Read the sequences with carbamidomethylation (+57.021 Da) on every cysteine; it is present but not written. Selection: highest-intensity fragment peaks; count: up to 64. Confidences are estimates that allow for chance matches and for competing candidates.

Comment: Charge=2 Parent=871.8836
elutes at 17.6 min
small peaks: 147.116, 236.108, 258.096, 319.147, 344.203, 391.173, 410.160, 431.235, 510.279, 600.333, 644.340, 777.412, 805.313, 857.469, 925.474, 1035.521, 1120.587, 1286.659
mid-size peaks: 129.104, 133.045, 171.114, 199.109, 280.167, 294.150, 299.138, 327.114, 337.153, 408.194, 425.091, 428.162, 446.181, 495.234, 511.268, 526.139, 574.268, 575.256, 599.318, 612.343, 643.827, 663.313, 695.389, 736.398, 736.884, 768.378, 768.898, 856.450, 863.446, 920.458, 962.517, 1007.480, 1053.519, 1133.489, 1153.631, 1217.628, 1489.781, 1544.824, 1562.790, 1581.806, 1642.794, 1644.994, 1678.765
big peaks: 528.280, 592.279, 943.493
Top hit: TPCS[+79.9663]PLSGSLAPSNM[+15.9949]K
Estimated probability: 99%
Mods: phosphorylation on S4 and oxidation on M15 | Formula: C68H116N19O28PS2 | Error: +6.3 ppm | Share of listed intensity explained: 68% | Cleavages seen: 12 of 15 | Species: Mus musculus
Ions assigned: 129.104 is y1-H2O, 133.045 is immonium C(cam), 147.116 is y1, 171.114 is a2, 199.109 is b2, 294.150 is y2, 299.138 is internal PSN, 391.173 is y3-NH3, 408.194 is y3, 425.091 is internal PCS[+79.9663], 428.162 is b4-H3PO4, 495.234 is y4, 526.139 is b4, 528.280 is y5-CH4SO, 574.268 is y5-H2O, 575.256 is y5-NH3, 592.279 is y5, 599.318 is y6-CH4SO, 643.827 is y13-H3PO4++, 663.313 is y6, 863.446 is y8, 920.458 is y9, 943.493 is y10-CH4SO, 1007.480 is y10, 1053.519 is b11-H3PO4, 1120.587 is y11, 1133.489 is b11-H2O, 1153.631 is y12-CH4SO, 1217.628 is y12, 1286.659 is y13-H3PO4

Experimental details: Sample species: Mus musculus. The study asks how T cell receptor, TGF-beta receptor and IL-6 receptor signals combine to shape early kinase signalling during regulatory T cell versus Th17 induction. D10.G4.1 mouse CD4+ T cells were left unactivated or stimulated for 10 min with combinations of CD3/CD28 beads, TGF-beta1 and IL-6 (four biological replicates), and phosphopeptides were quantified label-free. Cells lysed in SDS, S-trap digestion with trypsin, C18 desalting, Fe-NTA phosphopeptide enrichment on AssayMAP Bravo; nanoACQUITY C18 100-min gradient, Q Exactive positive mode DDA, PEAKS label-free quantitation. Sample details: strain: D10.G4.1 T cell line; material: CD4+ T cells; time: 10 min; medium: RPMI 1640 with 10% fetal bovine serum and IL-2; extract: Fe-NTA phosphopeptide enrichment of tryptic digest. Proteins were proteolysed with trypsin. Acquisition was done on Q Exactive HF.